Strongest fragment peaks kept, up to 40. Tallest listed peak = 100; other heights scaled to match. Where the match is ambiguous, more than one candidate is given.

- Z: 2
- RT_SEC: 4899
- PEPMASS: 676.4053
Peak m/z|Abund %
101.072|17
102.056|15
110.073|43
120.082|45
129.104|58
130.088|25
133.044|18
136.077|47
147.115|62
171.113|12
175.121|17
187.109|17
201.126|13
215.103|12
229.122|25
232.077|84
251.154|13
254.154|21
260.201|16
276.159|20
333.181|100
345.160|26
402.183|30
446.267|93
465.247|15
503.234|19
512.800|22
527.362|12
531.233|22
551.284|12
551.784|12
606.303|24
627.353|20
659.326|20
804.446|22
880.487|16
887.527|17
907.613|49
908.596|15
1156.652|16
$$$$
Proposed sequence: IDSEPALVLGPLK (probable, 85%)
Mods: none; Calculated monoisotopic mass: 1350.7759 Da; Share of listed intensity explained: 24%; Cleavages seen: 5 of 12; Specificity: one end was not made by the enzyme; Order taken from the database: I1-D2, S3-E4, P5-V8, L9-P11
Peak assignments: 147.115 (y(1)+) | 260.201 (y(2)+) | 527.362 (y(5)+) | 907.613 (y(9)+) | 229.122 (b(2)+) | 129.104 (y(1)-H2O+) | 130.088 (y(1)-NH3+) | 201.126 (a(2)+) | 102.056 (E immonium)

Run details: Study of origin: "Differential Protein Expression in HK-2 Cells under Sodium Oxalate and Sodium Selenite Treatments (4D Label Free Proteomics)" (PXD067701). Origin (species): Homo sapiens. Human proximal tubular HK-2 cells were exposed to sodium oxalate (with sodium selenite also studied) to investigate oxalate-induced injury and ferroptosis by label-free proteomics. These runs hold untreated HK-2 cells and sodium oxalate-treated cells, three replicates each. The sample: strain: HK-2; material: cells. Proteolytic enzyme: trypsin. Measured on Q Exactive (HCD).